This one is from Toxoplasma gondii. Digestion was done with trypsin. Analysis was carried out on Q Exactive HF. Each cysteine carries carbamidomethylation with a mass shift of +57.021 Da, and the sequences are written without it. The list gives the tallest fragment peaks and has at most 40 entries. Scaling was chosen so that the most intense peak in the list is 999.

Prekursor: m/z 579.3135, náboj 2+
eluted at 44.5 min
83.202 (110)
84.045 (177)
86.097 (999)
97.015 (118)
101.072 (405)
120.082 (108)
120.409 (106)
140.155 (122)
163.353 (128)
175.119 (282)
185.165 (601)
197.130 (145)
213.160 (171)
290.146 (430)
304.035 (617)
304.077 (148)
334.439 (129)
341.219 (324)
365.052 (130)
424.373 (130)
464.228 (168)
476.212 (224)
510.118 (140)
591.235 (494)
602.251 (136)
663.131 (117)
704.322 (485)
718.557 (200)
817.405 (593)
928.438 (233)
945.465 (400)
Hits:
#1 VIQLIDADDR (prob. 0.99)
Modified residues: none
Formula: C49H84N14O18
Error: +3.1 ppm
Bond coverage: 7 of 9
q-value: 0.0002
Organism: Toxoplasma gondii
Observed mass: 1156.612 Da
Residues the ladder does not order: V1-I2, A7-D8
Fragment annotation: 175.119 -> y1, 290.146 -> y2, 476.212 -> y4, 591.235 -> y5, 704.322 -> y6, 817.405 -> y7, 945.465 -> y8, 213.160 -> b2, 341.219 -> b3, 928.438 -> y8-NH3, 464.228 -> y8-H2O^2+, 185.165 -> a2, 84.045 -> Q-NH3 immonium, 86.097 -> L/I immonium, 101.072 -> Q immonium